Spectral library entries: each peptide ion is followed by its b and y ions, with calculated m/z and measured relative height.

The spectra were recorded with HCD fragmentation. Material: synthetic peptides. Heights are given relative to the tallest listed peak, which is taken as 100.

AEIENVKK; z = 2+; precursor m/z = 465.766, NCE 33
#1 147.113[24] y1
#2 201.087[16] b2
#3 244.663[2] y4^2
#4 309.184[7] y5^2
#5 314.171[20] b3
#6 443.214[20] b4
#7 488.319[85] y4
#8 617.362[100] y5
#9 784.420[4] b7

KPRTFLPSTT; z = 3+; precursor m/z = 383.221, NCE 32
#1 120.066[100] y1
#2 221.113[8] y2
#3 315.690[8] b5^2
#4 372.232[45] b6^2
#5 382.256[2] b3
#6 420.758[16] b7^2
#7 464.274[6] b8^2
#8 630.372[14] b5
#9 743.456[66] b6
#10 927.541[5] b8

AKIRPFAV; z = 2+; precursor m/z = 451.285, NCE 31
#1 118.086[16] y1
#2 189.123[9] y2
#3 200.139[11] b2
#4 295.176[2] y5^2
#5 313.223[3] b3
#6 336.192[2] y3
#7 357.227[6] b6^2
#8 392.745[5] b7^2
#9 415.766[9] y7^2
#10 433.245[6] y4
#11 469.325[6] b4
#12 566.377[2] b5
#13 589.346[19] y5
#14 702.430[100] y6
#15 713.446[15] b6
#16 784.483[14] b7

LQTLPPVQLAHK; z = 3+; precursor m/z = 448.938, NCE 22
#1 242.150[19] b2
#2 298.679[1] y5^2
#3 343.198[4] b3
#4 355.209[2] y3
#5 396.740[1] y7^2
#6 445.266[100] y8^2
#7 456.282[3] b4
#8 468.293[4] y4
#9 501.808[6] y9^2
#10 552.332[16] y10^2
#11 553.334[5] b5
#12 596.352[8] y5
#13 616.362[4] y11^2
#14 695.420[2] y6
#15 792.473[5] y7
#16 889.525[10] y8